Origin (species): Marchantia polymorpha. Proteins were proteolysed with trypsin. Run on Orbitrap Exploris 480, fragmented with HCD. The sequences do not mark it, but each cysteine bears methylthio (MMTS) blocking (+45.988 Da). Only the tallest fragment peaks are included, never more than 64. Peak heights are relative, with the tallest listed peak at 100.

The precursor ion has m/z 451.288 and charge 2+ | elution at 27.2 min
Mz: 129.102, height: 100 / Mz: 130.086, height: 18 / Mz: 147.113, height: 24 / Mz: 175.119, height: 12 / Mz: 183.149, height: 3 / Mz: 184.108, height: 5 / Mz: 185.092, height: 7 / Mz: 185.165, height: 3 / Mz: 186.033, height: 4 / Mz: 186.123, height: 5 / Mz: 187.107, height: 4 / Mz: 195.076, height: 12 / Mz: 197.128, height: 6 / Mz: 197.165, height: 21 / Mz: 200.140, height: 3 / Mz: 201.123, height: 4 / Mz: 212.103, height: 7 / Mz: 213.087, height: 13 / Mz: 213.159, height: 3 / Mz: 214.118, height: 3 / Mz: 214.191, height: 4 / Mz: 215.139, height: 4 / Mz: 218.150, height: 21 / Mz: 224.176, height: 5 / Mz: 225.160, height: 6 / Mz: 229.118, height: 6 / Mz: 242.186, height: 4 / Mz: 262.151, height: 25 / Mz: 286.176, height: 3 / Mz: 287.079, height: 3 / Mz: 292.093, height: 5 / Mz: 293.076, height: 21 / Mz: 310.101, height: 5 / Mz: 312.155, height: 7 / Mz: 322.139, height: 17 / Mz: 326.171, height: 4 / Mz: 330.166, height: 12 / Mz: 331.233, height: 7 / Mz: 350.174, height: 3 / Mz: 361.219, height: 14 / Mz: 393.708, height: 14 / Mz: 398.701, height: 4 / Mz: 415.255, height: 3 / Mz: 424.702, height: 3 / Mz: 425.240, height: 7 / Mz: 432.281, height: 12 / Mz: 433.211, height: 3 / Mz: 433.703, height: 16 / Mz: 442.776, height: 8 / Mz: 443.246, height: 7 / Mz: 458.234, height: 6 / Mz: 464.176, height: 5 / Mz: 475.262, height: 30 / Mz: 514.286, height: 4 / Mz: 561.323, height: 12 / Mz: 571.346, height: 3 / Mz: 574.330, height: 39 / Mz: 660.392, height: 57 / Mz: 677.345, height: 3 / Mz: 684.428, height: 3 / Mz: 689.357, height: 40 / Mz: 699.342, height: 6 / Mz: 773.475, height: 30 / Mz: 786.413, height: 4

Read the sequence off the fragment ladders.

Precursor m/z 451.288 at 2+ works out to 900.561 Da neutral mass.

Starting from water plus a proton (19.018), the y series reads from the C-terminus:
y1 147.113: +128.095 = K
y2 218.150: +71.037 = A
y3 331.233: +113.083 = L/I
y4 432.281: +101.048 = T
y5 561.323: +129.042 = E
y6 660.392: +99.069 = V
y7 773.475: +113.083 = L/I
Whole peptide (MH+) minus the last y ion: 128.09 = K

From the N-terminus, the b series, with one proton (1.007) as its origin:
b2 242.186: +241.179 = possibly K + L/I
b 571.346: +329.160 = an open gap
b 684.428: +113.082 = L/I
Step from the last b ion to MH+ less water: 199.13 = possibly A + K

So the match is KIVETLAK, and its mass works out to 900.564 Da. The masses do not tell L from I, so that choice is not read from the ladders.

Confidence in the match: 0.99
Peak annotations: y1-H2O 129.102, y1-NH3 130.086, y1 147.113, y2-H2O 200.140, y2-NH3 201.123, a2 214.191, y2 218.150, b2-H2O 224.176, b2-NH3 225.160, b2 242.186, b5++ 286.176, int. VET-H2O 312.155, int. VET 330.166, y3 331.233, y4-NH3 415.255, y4 432.281, parent-NH3++ 442.776, int. IVET 443.246, y5 561.323, b5 571.346, y6 660.392, b6 684.428, y7 773.475
Probable second peptide in the scan: NPDVNVSR (2+), giving y1 175.119, b2 212.103, y2 262.151, y3 361.219, y4 475.262, y5 574.330, y6 689.357, y7 786.413